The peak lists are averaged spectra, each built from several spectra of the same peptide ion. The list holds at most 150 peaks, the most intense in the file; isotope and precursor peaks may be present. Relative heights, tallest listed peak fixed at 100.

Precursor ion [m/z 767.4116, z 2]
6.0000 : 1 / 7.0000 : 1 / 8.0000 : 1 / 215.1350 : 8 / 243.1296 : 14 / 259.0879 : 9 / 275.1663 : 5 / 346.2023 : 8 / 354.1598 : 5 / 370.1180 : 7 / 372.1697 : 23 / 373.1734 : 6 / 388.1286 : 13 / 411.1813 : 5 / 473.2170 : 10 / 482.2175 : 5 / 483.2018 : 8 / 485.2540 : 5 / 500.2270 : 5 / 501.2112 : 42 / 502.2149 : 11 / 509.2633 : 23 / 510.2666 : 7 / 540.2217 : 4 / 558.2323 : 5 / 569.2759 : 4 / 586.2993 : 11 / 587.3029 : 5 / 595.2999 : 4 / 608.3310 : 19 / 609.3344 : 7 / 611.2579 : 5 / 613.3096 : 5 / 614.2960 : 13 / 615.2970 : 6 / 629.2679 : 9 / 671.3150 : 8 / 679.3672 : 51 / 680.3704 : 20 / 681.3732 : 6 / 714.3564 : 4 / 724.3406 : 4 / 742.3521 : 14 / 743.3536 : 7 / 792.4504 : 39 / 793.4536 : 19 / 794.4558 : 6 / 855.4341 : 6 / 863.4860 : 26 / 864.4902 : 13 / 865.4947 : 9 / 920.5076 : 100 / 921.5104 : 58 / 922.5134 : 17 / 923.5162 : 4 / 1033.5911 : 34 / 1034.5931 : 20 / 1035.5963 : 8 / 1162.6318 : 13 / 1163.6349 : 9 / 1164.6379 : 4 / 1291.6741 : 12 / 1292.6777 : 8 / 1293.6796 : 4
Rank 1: IEEELGAIAVYAGAK
Reliability: confident
Theoretical neutral mass: 1532.8086 Da
Cleavages seen: 11 of 14
Source protein: Enolase 2 (ENO2, P42895)
Protein positions: 424-438
Taxon: Zea mays
Peak annotations: 215.1350 [a2], 243.1296 [b2], 259.0879 [internal EE], 275.1663 [y3], 346.2023 [y4], 354.1598 [b3-H2O], 370.1180 [internal EEE-H2O], 372.1697 [b3], 373.1734 [b3 13C], 388.1286 [internal EEE], 473.2170 [a4], 483.2018 [b4-H2O], 501.2112 [b4], 502.2149 [b4 13C], 509.2633 [y5], 510.2666 [y5 13C], 586.2993 [a5], 587.3029 [a5 13C], 608.3310 [y6], 609.3344 [y6 13C], 614.2960 [b5], 615.2970 [b5 13C], 671.3150 [b6], 679.3672 [y7], 680.3704 [y7 13C], 681.3732 [y7 13C2], 714.3564 [a7], 724.3406 [b7-H2O], 742.3521 [b7], 743.3536 [b7 13C], 792.4504 [y8], 793.4536 [y8 13C], 794.4558 [y8 13C2], 855.4341 [b8], 863.4860 [y9], 864.4902 [y9 13C], 865.4947 [y9 13C2], 920.5076 [y10], 921.5104 [y10 13C], 922.5134 [y10 13C2], 923.5162 [y10 13C3], 1033.5911 [y11], 1034.5931 [y11 13C], 1035.5963 [y11 13C2], 1162.6318 [y12], 1163.6349 [y12 13C], 1164.6379 [y12 13C2], 1291.6741 [y13], 1292.6777 [y13 13C], 1293.6796 [y13 13C2]

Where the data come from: Origin (species): Zea mays. The fragments were produced by CID.